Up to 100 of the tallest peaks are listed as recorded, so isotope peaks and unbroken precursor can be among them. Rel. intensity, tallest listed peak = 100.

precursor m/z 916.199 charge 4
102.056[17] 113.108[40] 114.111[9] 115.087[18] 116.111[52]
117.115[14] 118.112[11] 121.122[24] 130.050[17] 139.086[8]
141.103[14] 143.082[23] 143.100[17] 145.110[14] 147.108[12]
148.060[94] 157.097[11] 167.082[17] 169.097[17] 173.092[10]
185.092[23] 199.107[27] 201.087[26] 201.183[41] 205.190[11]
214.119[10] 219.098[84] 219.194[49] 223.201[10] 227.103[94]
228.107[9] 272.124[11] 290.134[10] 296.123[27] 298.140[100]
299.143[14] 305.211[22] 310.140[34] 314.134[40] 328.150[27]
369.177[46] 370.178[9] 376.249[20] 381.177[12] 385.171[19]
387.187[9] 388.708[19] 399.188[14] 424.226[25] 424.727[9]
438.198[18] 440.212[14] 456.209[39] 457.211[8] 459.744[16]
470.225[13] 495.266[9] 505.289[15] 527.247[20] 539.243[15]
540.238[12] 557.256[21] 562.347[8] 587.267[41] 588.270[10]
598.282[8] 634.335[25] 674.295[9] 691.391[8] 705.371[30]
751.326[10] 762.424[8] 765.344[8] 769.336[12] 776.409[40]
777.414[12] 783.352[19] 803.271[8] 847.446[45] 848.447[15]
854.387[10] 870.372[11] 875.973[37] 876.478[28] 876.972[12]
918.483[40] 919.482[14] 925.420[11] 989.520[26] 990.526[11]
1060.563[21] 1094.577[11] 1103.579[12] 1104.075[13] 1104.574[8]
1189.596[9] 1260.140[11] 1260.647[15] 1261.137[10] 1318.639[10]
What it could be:
1) (+304.21)-AEEAAAAAAEEK(+304.21)PAEASPSEPETAASPEAAAE (very high, 99%)
Modifications: an iTRAQ 8-plex tag on the N-terminus and an iTRAQ 8-plex tag on K12
Explained intensity: 67%
Backbone bonds with an ion: 19 of 31
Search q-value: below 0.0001
Protein's organism: Acanthochromis polyacanthus
Precursor neutral mass: 3660.767 Da
Residues whose order the peaks leave open: P13-S17, P18-E20, P21-A25, P27-A29
Peaks accounted for: 298.140: internal PAE, 148.060: y1, 219.098: y2, 116.111: reporter, 369.177: internal PAEA, 847.446: b6, 587.267: y6, 776.409: b5, 314.134: internal PSE, 918.483: b7, 113.108: reporter, 456.209: internal PAEAS, 875.973: b12++, 310.140: internal PET-H2O, 705.371: b4, 876.478: b12++ 13C, 296.123: internal PSE-H2O, 328.150: internal PET, 201.087: y2-H2O, 989.520: b8, 634.335: b3, 121.122: reporter, 305.211: tag ion, 1060.563: b9, 557.256: internal PETAAS, 376.249: b1, 385.171: internal EASP, 130.050: y1-H2O, 102.056: immonium E, 848.447: b6 13C, 505.289: b2, 1260.647: b20++ 13C, 299.143: internal PAE 13C, 440.212: internal PEAAA, 399.188: internal PETA, 117.115: reporter, 919.482: b7 13C, 1104.075: b17++ 13C, 470.225: internal PETAA, 1103.579: b17++, 777.414: b5 13C, 876.972: b12++ 13C2, 1260.140: b20++, 118.112: reporter, 990.526: b8 13C, 1094.577: b17-H2O++, 272.124: y3-H2O, 1318.639: b11, 290.134: y3, 588.270: y6 13C, 214.119: internal AAA, 370.178: internal PAEA 13C, 1189.596: b10, 114.111: reporter, 674.295: y7, 691.391: internal EEK(+304.21), 457.211: internal PAEAS 13C, 1104.574: b17++ 13C2

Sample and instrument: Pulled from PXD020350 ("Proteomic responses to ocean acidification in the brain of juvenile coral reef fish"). Source species: Acanthochromis polyacanthus. Sample details: material: whole brain; time: juvenile, 5 weeks old; extract: protein, tryptic peptides, SCX fractionated; mixed channels: control and elevated CO2 (short-term, long-term, inter-generational) for sensitive and tolerant parental phenotypes. Protease for the digest: trypsin. Data acquired on Q Exactive HF.